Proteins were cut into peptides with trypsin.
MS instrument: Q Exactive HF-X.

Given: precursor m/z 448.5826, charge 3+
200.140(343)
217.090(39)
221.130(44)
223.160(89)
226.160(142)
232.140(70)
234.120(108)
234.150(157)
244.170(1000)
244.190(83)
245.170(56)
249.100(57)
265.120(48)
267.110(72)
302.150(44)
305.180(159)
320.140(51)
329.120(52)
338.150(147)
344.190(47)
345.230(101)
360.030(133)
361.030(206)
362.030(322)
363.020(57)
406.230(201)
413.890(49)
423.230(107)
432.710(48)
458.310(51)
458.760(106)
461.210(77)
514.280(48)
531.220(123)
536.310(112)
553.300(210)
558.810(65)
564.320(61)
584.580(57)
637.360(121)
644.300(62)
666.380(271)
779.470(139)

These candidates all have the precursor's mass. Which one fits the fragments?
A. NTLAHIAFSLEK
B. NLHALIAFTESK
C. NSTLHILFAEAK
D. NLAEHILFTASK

It is D, NLAEHILFTASK.

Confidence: almost certain
Fragment matches: a2 200.14; y6 666.38; y5 553.30; y4 406.23; y3 305.18; y7 779.47; y8(2+) 458.76; y10(2+) 558.81; y9-H2O(2+) 514.28